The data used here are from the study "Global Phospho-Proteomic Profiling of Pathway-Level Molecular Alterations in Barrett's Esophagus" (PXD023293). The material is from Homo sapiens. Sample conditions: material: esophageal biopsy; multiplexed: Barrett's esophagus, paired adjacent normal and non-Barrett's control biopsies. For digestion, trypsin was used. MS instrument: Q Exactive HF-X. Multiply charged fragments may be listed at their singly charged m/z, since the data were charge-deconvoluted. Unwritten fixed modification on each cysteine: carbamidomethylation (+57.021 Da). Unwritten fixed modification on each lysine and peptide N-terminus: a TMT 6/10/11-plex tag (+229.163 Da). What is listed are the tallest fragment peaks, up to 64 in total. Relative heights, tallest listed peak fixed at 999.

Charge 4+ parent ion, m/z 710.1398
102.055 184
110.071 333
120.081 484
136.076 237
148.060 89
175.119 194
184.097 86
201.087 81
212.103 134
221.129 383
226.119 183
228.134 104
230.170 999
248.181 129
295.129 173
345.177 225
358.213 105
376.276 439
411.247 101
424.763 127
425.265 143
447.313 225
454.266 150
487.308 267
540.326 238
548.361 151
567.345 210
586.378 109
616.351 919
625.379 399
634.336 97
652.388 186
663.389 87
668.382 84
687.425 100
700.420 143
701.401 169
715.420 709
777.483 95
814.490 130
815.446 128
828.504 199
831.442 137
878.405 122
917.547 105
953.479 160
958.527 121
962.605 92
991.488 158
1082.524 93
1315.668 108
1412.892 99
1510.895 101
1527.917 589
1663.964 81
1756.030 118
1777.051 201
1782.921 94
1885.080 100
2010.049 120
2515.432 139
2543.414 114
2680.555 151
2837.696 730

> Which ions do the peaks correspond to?
148.060 y1; 295.129 y2; 652.388 y3; 953.479 y6; 1082.524 y7; 1782.921 y11; 2010.049 y13; 487.308 b3; 616.351 b4; 715.420 b5; 828.504 b6; 1412.892 b9; 1527.917 b10; 1756.030 b12; 1885.080 b13; 2543.414 b17; 1510.895 b10-NH3; 687.425 a5; 2515.432 a17; 586.378 int(LKD); 700.420 int(NLKD); 701.401 int(KDVE); 102.055 imm E; 120.081 imm F; 230.170 cleaved tag

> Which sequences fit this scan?
GSLEVLNLKDVEEGDEKFE (99%)

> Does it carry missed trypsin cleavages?
n = 2; after K9 and K17.

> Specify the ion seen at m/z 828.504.
It is b6 at m/z 828.504: the first 6 residues (GSLEVL), charge 1+.